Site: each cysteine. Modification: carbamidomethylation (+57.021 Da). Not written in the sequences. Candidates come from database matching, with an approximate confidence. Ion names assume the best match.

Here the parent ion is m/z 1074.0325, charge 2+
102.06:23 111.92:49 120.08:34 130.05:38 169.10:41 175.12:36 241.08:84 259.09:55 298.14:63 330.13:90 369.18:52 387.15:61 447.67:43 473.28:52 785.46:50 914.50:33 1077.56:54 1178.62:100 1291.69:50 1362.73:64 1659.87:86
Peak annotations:
102.06  a1
130.05  b1
169.10  int. PA
175.12  y1
241.08  b2-H2O
259.09  b2
298.14  int. PAE
330.13  b3
369.18  int. PAEA
387.15  b4
473.28  y4
785.46  y7
914.50  y8
1077.56  y9
1178.62  y10
1291.69  y11
1362.73  y12
1659.87  y15
Peptide call: (+42.01)-SEAGTPAEALTYEQAIANLR
Estimated probability: 99%
Competing matches: none found
Monoisotopic mass: 2146.0542 Da; Intensity explained: 89%; Cleavages seen: 13 of 19; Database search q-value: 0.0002; Taxon: Synechococcus elongatus; Order not fixed by the main ion series: P6-E8, Q14-I16, A17-L19

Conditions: Species of origin: Synechococcus elongatus PCC 7942 = FACHB-805. Sample conditions: strain: PCC 7942; material: isolated thylakoid membranes; genotype: wild type; medium: BG11; treatment: growth light (40 µmol photons m-2 s-1); time: 14 days. The digest was prepared with trypsin. Spectra were acquired on Q Exactive.